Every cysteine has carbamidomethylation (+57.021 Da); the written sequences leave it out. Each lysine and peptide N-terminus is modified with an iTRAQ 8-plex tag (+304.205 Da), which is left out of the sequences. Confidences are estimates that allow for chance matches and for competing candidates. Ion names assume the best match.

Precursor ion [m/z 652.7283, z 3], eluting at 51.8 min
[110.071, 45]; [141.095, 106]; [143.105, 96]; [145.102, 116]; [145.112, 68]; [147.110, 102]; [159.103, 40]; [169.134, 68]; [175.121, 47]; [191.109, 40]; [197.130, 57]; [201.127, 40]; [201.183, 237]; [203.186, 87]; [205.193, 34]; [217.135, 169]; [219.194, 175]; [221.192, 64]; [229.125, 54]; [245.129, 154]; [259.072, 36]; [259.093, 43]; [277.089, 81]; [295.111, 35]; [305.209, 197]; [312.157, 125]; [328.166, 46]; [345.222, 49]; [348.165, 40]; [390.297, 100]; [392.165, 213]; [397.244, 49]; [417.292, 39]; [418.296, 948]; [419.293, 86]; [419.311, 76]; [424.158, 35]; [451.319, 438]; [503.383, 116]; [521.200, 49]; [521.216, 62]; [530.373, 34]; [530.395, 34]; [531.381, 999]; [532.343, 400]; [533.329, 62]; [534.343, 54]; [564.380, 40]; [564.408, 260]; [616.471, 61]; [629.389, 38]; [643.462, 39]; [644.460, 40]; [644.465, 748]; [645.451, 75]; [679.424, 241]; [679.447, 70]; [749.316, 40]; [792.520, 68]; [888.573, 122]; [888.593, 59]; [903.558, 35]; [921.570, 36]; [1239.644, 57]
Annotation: y1 451.319, y2 564.408, y3 679.424, y4 792.520, y5 921.570, b1 418.296, b2 531.381, b3 644.465, b5 888.593, y5-H2O 903.558, a1 390.297, a2 503.383, a3 616.471, int. PF-CO 217.135, int. PF 245.129, int. FM(+15.99) 295.111, int. PFM(+15.99) 392.165, int. FM(+15.99)E 424.158, int. PFM(+15.99)ELD 749.316
Proposed sequence: LILPFM(+15.99)ELDIK
P(correct): 0.99
Modifications: oxidation on M6; Molecular formula: C78[13C]14H154N18[15N]2O23S; Monoisotopic mass: 1955.1627 Da; Mass error: +0.2 ppm; Backbone bonds with an ion: 9 of 10; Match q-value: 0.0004; From protein: Isocitrate dehydrogenase [NADP] (Ahy_A07g032256, A0A444YCA5); Location: 32-42; Taxon: Arachis hypogaea; Order not shown by the fragments: P4-F5

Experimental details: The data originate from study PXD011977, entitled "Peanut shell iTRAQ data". The analysed material came from Arachis hypogaea. Sample conditions: run type: fraction series; material: shell; extract: high-pH reversed-phase peptide fraction; itraq channels: mixed treatment conditions. The protein sample was treated with trypsin for digestion. Note that the instrument was TripleTOF 5600.